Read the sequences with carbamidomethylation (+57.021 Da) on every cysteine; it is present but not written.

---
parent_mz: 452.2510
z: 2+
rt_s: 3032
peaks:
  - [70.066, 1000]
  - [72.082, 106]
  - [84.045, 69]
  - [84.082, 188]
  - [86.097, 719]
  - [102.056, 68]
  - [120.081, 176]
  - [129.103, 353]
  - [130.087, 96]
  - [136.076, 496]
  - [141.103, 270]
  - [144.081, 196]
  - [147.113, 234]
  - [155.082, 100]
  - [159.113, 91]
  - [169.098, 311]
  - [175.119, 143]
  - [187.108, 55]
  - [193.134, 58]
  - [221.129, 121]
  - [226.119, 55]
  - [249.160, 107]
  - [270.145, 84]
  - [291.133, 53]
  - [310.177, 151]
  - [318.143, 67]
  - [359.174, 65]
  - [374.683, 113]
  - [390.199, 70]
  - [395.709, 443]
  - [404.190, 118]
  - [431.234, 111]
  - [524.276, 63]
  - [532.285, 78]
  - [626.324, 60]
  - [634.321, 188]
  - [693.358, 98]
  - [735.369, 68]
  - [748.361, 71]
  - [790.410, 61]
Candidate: IPGFEVNK - 0.90
Elemental formula: C42H66N10O12; Precursor error: +1.4 ppm; Matched intensity: 54%; Source protein: TonB-dependent receptor domain protein (PBR_0805, D8E0I0); Precursor neutral mass: 902.487 Da; Order taken from the database: G3-N7
What each peak is: 70.066 = imm P; 72.082 = imm V; 84.045 = imm E-18; 84.082 = imm K-17; 86.097 = imm L/I; 102.056 = imm E; 120.081 = imm F; 129.103 = y(1)-18; 130.087 = y(1)-17; 147.113 = y(1); 155.082 = internal-PG; 193.134 = b(2)-18; 395.709 = y(7)(2+); 693.358 = y(6); 790.410 = y(7)

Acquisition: The sample was obtained from Segatella baroniae B14. Experimental condition: strain: B14; material: cells; medium: M2-B. The peptides result from digestion with trypsin. These are HCD spectra acquired on Q Exactive HF.